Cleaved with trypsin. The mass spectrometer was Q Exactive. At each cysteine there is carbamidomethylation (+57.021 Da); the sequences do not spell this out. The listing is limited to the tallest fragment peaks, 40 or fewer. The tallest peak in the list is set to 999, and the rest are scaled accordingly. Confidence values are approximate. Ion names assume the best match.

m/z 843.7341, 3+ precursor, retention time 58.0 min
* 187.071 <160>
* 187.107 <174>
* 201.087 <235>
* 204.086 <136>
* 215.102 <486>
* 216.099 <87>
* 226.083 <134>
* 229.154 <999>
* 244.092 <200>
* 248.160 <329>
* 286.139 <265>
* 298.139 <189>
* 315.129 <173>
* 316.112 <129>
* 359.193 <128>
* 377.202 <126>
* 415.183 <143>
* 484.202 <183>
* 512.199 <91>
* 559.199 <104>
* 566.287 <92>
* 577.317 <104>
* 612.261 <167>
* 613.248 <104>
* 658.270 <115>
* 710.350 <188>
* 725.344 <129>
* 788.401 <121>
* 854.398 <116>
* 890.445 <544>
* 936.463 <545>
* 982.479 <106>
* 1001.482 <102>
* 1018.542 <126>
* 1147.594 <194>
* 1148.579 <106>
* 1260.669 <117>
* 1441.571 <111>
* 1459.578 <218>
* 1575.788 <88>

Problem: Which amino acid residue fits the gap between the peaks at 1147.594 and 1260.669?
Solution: The gap is 113.075, which matches leucine or isoleucine (L/I), residue mass 113.084.

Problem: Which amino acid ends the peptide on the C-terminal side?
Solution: Lysine, i.e. K.

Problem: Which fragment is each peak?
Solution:
int DA 187.071
a2 187.107
int AE 201.087
b2 215.102
int EN-CO 216.099
int EN-H2O 226.083
int EN 244.092
y2 248.160
b3 286.139
int EPA 298.139
int AEN 315.129
int DAE 316.112
y3-H2O 359.193
y3 377.202
b4 415.183
int PAEGE 484.202
b5-NH3 512.199
y5 577.317
int PAEGEQ 612.261
b6 658.270
y8 890.445
y17++ 936.463
y9 1018.542
y10 1147.594
y11 1260.669

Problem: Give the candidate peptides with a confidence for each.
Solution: VDAENEPAEGEQIEKPSETVETK (firm, 99%)

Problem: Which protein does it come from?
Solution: A kinase (PRKA) anchor protein 12b (akap12b, A0A0R4IC31), residues 323 to 345.